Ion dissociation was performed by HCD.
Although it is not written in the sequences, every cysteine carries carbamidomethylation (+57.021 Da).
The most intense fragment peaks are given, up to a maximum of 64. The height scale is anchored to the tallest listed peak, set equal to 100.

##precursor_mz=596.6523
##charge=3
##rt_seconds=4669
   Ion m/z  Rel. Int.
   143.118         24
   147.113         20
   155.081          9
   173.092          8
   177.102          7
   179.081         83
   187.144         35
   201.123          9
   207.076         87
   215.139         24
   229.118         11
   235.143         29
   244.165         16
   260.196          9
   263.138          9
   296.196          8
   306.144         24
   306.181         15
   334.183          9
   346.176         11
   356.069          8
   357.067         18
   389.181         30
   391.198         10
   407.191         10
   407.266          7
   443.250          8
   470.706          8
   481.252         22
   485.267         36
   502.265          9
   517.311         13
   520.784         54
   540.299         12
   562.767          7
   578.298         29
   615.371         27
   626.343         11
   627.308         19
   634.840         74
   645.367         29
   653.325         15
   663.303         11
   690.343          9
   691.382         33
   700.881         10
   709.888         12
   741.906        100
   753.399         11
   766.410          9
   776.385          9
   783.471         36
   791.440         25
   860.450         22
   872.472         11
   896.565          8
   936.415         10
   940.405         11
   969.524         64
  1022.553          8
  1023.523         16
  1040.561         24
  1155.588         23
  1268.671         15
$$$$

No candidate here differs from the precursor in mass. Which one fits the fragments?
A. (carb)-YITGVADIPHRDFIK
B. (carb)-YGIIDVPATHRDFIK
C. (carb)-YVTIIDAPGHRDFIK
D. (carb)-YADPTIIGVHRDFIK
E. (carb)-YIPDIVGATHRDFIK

Answer: C

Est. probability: 0.99
Interpreted peaks:
147.113 y1
260.196 y2
407.266 y3
872.472 y7
969.524 y8
485.267 y8^2
1040.561 y9
520.784 y9^2
1155.588 y10
578.298 y10^2
1268.671 y11
634.840 y11^2
691.382 y12^2
741.906 y13^2
791.440 y14^2
207.076 b1
306.144 b2
407.191 b3
1022.553 y9-18
389.181 b3-18
502.265 b4-18
179.081 a1
155.081 int PG
187.144 int TI-28
201.123 int VT
215.139 int TI
229.118 int ID
443.250 int TIID